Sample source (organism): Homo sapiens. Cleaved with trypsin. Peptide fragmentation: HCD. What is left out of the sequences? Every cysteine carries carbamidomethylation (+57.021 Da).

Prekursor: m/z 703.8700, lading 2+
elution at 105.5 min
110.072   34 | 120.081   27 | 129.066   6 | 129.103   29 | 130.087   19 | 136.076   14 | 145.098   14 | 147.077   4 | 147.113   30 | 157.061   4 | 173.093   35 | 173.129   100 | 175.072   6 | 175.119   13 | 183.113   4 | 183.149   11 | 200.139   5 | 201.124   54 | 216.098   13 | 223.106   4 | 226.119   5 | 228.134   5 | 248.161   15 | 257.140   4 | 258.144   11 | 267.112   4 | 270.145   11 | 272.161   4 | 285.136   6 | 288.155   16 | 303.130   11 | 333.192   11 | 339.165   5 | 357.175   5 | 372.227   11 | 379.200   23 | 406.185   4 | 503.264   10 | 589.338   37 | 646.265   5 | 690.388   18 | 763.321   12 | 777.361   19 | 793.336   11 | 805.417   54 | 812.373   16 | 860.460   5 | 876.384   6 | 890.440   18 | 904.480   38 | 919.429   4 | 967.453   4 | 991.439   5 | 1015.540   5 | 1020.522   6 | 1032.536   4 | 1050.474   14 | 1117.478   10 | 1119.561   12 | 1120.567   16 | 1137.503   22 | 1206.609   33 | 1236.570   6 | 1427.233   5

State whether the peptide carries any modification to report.
Negative.

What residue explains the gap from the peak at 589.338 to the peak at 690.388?
Observed 101.050, residue mass 101.048, matched to threonine (T).

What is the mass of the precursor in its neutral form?
Multiplying (m/z − 1.00728) by 2 gives a neutral mass of 1405.725 Da.

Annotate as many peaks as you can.
147.11 [y(1)+ +K]; 248.16 [y(2)+ +T]; 379.20 [y(3)+ +M]; 589.34 [y(5)+ +PI]; 690.39 [y(6)+ +T]; 805.42 [y(7)+ +D]; 904.48 [y(8)+ +V]; 1032.54 [y(9)+ +Q]; 1119.56 [y(10)+ +S]; 1206.61 [y(11)+ +S]; 201.12 [b(2)+ +SL]; 288.16 [b(3)+ +S]; 129.10 [y(1)-H2O+]; 130.09 [y(1)-NH3+]; 183.11 [b(2)-H2O+]; 270.15 [b(3)-H2O+]; 357.18 [b(4)-H2O+]; 173.13 [a(2)+]; 147.08 [int. SS-CO]; 157.06 [int. SS-H2O]; 175.07 [int. SS]; 200.14 [int. QV-CO]; 216.10 [int. SQ]; 228.13 [int. QV]; 303.13 [int. SSQ]; 1120.57 [y(10)+ isotope]

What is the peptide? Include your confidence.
{"SLSSQVDTPIMTK": "90%"}

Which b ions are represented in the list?
b2 and b3.